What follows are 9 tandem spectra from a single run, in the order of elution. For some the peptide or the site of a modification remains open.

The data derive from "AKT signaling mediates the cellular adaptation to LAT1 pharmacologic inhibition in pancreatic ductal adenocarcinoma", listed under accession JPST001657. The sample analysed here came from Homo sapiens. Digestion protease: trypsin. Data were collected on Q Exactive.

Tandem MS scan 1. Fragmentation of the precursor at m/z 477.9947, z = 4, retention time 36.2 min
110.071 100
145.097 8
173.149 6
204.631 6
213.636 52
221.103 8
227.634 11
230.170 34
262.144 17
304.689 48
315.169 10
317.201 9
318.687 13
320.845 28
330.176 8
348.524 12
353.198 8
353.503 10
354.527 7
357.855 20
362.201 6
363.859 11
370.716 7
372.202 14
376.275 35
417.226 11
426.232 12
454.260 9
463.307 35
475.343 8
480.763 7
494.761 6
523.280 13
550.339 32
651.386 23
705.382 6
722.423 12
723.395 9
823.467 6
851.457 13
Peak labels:
110.071  immonium H
376.275  y1
463.307  y2
230.170  cleaved tag
550.339  y3
320.845  y7^3
651.386  y4
262.144  b3-98^2
851.457  b6-98
318.687  b4-98^2
523.280  b3-98
426.232  b6-98^2
722.423  y5
227.634  b2^2
317.201  b1
723.395  b5-98
454.260  b2
353.198  y5-17^2
480.763  y7^2
494.761  b7-98^2
823.467  y6
362.201  b5-98^2
Call: [TMT6plex]-SHS[Phospho]LSQHTATSSK[TMT6plex] (99%)
Chemical formula: C71[13C]8H132N21[15N]2O29P; Precursor mass error: -0.6 ppm; Explained intensity: 64%; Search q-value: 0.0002

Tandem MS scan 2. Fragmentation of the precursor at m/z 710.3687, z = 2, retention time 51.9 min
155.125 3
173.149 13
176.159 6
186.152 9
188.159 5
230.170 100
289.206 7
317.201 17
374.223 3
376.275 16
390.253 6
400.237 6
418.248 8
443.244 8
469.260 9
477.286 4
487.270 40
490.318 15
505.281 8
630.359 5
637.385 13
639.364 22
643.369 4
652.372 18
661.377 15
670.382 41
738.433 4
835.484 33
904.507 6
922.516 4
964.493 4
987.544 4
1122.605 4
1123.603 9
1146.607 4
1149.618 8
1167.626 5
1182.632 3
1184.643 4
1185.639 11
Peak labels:
230.170  cleaved tag
487.270  b3-98
835.484  y5
317.201  b1
376.275  y1
490.318  y2
661.377  parent-98^2
637.385  y3
418.248  b2
289.206  a1
390.253  a2
904.507  y6-98
400.237  b2-18
738.433  y4
Call: [TMT6plex]-STS[Phospho]PTFNK[TMT6plex] (90%) / [TMT6plex]-ST[Phospho]SPTFNK[TMT6plex] (10%)
Too few site-determining ions to place the modification firmly.
Chemical formula: C54[13C]8H101N12[15N]2O21P; Precursor mass error: +1.1 ppm; Explained intensity: 57%

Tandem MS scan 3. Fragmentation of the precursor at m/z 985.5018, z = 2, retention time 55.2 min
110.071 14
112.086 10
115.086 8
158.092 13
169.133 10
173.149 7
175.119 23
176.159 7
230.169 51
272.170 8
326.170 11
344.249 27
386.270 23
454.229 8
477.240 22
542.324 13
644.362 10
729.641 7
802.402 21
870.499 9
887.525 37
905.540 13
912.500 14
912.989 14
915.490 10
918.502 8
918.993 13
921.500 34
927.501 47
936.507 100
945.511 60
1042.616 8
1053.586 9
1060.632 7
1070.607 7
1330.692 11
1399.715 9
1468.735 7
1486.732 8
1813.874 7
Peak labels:
936.507  parent-98^2
230.169  cleaved tag
386.270  b1
175.119  y1
477.240  y4
802.402  y7
542.324  b3-98
158.092  y1-17
1330.692  y13
326.170  PVE internal
112.086  immonium R-17
915.490  y8
1399.715  y14-98
1486.732  y15-98
454.229  PVEQ internal
1070.607  b9-98
Call: [TMT6plex]-RSS[Phospho]GTSGLLPVEQSSR (80%) / [TMT6plex]-RS[Phospho]SGTSGLLPVEQSSR (5%)
Too few site-determining ions to place the modification firmly.

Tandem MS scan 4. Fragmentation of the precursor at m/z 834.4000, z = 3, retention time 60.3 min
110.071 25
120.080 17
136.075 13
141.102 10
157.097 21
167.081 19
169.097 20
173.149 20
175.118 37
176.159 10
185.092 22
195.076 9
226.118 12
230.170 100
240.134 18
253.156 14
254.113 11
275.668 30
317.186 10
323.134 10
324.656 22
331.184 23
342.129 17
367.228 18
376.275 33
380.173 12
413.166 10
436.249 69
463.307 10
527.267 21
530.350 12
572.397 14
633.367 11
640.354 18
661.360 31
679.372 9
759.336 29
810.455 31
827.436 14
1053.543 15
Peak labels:
230.170  cleaved tag
436.249  b2-98
175.118  y1
661.360  b4-98
810.455  y8
759.336  b4
110.071  immonium H
331.184  b4-98^2
185.092  PS internal
157.097  PS-28 internal
527.267  y5
167.081  PS-18 internal
367.228  b1
640.354  y6
120.080  immonium F
1053.543  y10
226.118  PQ internal
380.173  b4^2
Call: [TMT6plex]-HS[Phospho]PQPSPSSSFNEGLLTGGHR (90%)
Chemical formula: C101[13C]4H163N31[15N]O37P; Precursor mass error: +3.3 ppm; Explained intensity: 62%; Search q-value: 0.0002

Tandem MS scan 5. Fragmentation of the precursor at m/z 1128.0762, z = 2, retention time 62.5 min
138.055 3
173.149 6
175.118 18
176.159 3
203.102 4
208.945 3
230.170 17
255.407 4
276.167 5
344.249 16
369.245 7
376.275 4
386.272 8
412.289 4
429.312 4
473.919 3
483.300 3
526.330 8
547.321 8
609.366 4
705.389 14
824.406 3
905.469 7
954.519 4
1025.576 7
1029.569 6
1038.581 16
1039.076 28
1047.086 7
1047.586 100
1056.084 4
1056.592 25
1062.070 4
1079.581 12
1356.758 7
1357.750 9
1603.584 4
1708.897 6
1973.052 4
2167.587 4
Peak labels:
175.118  y1
230.170  cleaved tag
705.389  y7
1357.750  y13+i
547.321  y5
526.330  b3-98
386.272  b1
905.469  y9
1356.758  y13
276.167  y2
429.312  a2
Call: [TMT6plex]-RAS[Phospho]M[Oxidation]QPIQIAEGTGITTR (90%)
Chemical formula: C88[13C]4H161N27[15N]O33PS; Precursor mass error: +1.5 ppm; Explained intensity: 26%; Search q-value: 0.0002

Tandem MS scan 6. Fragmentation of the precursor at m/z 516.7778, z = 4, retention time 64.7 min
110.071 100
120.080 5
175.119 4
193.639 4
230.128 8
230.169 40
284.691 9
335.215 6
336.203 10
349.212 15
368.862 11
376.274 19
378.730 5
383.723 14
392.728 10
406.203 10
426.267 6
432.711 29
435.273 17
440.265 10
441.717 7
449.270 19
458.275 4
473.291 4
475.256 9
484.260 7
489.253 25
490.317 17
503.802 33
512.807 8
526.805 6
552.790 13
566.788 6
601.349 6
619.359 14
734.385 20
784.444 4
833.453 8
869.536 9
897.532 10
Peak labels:
110.071  immonium H
230.169  cleaved tag
432.711  b5-18^2
489.253  b6-18^2
734.385  y4
449.270  b6-98^2
376.274  y1
490.317  y2
349.212  b4-98^2
619.359  y3
392.728  b5-98^2
897.532  b6-98
336.203  HVV internal
284.691  b3-98^2
833.453  y5
441.717  b5^2
601.349  y3-18
566.788  b7^2
473.291  y2-17
193.639  b1^2
784.444  b5-98
Call: [TMT6plex]-RLS[Phospho]ESLHVVDENK[TMT6plex] (98%)
Chemical formula: C80[13C]8H149N22[15N]2O30P; Precursor mass error: +0.1 ppm; Explained intensity: 67%; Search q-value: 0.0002

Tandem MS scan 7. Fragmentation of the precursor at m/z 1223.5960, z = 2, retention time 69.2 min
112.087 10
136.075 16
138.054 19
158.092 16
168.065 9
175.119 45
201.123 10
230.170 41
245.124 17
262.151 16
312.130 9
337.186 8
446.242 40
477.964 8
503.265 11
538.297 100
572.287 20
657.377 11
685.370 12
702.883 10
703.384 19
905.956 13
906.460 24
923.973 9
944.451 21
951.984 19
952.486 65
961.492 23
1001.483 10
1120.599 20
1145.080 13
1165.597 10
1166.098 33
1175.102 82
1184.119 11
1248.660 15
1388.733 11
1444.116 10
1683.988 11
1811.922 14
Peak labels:
538.297  y4
175.119  y1
230.170  cleaved tag
446.242  b2
906.460  y8-18
944.451  b8-98
1120.599  y10
572.287  b4-18
951.984  y18-98^2
703.384  b5
245.124  y2-17
262.151  y2
136.075  immonium Y
158.092  y1-17
1248.660  y11
905.956  b16-98^2
685.370  b5-18
503.265  b3
201.123  SI internal
112.087  immonium R-17
702.883  y12^2
Call: [TMT6plex]-TDGSIS[Phospho]GDRQPVTVADYISR (85%) / [TMT6plex]-TDGS[Phospho]ISGDRQPVTVADYISR (5%)
Too few site-determining ions to place the modification firmly.
Chemical formula: C97[13C]4H166N28[15N]O39P; Precursor mass error: +1.4 ppm; Explained intensity: 58%; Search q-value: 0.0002

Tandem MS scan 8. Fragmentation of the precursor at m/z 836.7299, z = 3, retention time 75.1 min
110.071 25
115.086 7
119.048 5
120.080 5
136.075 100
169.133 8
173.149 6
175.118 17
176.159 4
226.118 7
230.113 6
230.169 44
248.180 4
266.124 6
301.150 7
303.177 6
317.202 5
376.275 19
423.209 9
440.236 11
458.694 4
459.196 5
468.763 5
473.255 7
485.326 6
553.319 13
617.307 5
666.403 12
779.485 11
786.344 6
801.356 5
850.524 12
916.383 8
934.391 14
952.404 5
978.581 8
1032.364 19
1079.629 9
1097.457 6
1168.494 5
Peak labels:
136.075  immonium Y
230.169  cleaved tag
110.071  immonium H
1032.364  b8
175.118  y1
934.391  b8-98
553.319  y4
850.524  y7
666.403  y5
779.485  y6
440.236  y3
1079.629  y9
423.209  y3-17
978.581  y8
473.255  b3-98
301.150  TQA internal
303.177  y2
1097.457  b9-98
230.113  TQ internal
266.124  HQ internal
617.307  b5-98
1168.494  b10-98
317.202  b1
Call: [TMT6plex]-SSS[Phospho]SGSDDYAYTQALLLHQR (30%) / [TMT6plex]-SS[Phospho]SSGSDDYAYTQALLLHQR (30%) / [TMT6plex]-SSSS[Phospho]GSDDYAYTQALLLHQR (15%) / [TMT6plex]-SSSSGS[Phospho]DDYAYTQALLLHQR (10%)
Too few site-determining ions to place the modification firmly.

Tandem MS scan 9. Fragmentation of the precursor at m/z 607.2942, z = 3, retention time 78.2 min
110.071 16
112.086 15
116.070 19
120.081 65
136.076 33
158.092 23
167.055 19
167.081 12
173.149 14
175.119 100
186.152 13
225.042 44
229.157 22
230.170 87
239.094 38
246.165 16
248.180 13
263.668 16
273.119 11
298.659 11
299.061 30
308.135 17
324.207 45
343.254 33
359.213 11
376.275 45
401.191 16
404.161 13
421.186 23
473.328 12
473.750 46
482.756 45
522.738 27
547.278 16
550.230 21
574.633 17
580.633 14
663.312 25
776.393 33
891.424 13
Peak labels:
175.119  y1
230.170  cleaved tag
120.081  immonium F
473.750  b7-98^2
776.393  y6
522.738  b7^2
663.312  y5
421.186  y3
158.092  y1-17
229.157  b2^2
550.230  y4
574.633  parent-98^3
263.668  b3-98^2
112.086  immonium R-17
891.424  y7
404.161  y3-17
273.119  y2-17
Call: [TMT6plex]-ARS[Phospho]GTFDLLEMDR (85%) / [TMT6plex]-ARSGT[Phospho]FDLLEMDR (10%)
Too few site-determining ions to place the modification firmly.
Chemical formula: C71[13C]4H124N20[15N]O27PS; Precursor mass error: +3.8 ppm; Explained intensity: 51%; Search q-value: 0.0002